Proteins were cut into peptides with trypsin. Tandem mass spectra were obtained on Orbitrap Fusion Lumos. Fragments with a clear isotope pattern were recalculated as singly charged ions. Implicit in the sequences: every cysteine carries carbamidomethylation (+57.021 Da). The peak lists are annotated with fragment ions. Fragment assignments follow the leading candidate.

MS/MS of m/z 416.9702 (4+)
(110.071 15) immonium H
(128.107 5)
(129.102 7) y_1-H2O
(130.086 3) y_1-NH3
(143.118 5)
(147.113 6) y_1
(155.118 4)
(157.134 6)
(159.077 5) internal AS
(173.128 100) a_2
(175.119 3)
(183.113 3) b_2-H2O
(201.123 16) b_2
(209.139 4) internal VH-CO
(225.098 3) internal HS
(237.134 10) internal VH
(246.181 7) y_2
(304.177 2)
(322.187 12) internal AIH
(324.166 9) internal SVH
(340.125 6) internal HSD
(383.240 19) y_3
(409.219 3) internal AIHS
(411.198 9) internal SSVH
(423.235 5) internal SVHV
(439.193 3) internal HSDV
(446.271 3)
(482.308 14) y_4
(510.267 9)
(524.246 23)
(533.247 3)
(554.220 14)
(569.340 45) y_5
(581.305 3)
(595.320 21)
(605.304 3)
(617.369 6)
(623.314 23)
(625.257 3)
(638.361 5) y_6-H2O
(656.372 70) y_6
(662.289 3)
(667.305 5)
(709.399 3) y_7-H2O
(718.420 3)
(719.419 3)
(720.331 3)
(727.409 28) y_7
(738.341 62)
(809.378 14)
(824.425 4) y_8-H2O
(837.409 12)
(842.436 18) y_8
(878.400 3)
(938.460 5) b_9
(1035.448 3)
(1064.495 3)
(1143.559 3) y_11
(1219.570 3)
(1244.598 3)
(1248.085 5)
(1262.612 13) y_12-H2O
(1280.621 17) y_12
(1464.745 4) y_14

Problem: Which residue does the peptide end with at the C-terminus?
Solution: Lysine, written K.

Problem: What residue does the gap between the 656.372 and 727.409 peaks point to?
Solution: Measured gap 71.037 versus residue mass 71.037: a match to alanine (A).

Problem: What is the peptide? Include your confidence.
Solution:
  TVAIHSDVDASSVHVK (0.99)

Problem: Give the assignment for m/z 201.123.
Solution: Peak m/z 201.123 -> b_2: the first 2 residues (TV), charge 1+.

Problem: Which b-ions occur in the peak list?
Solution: b2 and b9.

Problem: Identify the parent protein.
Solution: Propionyl-CoA carboxylase alpha chain, mitochondrial (PCCA, P05165), residues 89 to 104.

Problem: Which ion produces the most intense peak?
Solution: The peak at m/z 173.128 belongs to a_2, i.e. the first 2 residues (TV), charge 1+, minus CO.